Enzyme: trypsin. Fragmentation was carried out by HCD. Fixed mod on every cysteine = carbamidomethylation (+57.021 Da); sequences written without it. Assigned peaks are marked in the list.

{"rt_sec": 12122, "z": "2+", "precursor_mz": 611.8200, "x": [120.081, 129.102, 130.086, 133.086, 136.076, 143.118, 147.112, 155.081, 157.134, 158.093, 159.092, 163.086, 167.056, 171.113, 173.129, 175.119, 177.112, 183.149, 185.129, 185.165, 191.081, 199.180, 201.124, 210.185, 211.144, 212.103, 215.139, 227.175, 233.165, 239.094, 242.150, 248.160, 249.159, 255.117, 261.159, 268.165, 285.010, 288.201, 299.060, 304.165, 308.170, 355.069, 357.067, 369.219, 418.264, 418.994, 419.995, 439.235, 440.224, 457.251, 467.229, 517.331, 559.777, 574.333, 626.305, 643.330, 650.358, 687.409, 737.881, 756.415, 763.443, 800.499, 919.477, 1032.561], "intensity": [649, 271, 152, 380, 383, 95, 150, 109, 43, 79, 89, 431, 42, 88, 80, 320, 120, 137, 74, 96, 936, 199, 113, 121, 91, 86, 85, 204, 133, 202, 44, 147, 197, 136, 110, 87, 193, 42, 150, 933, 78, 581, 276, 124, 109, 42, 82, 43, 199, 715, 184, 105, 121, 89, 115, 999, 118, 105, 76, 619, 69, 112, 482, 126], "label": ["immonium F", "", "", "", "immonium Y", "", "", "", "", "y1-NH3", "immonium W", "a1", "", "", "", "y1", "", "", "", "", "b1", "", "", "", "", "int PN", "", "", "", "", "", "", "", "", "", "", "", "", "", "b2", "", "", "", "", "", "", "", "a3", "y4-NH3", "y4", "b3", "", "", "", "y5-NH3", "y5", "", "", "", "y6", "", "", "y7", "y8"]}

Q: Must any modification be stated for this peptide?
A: Yes (carbamylation on the N-terminus).

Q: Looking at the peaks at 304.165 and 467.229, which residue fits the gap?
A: It works out to 163.064, which fits tyrosine (Y) (residue mass 163.063).

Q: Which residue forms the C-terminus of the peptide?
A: Arginine, i.e. R.

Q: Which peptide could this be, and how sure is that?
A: (carb)-FLYIWPNAR
Probability: 0.99
Also possible: nothing close

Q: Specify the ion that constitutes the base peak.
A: The signal at m/z 643.330 corresponds to y5, namely the last 5 residues (WPNAR), charge 1+.

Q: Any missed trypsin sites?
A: Missed sites: 0.

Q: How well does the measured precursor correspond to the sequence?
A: Calc. m/z 611.8220, error -3.3 ppm.

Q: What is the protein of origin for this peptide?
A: Methylcrotonoyl-CoA carboxylase beta chain, mitochondrial (MCCC2, Q9HCC0), residues 461 to 469.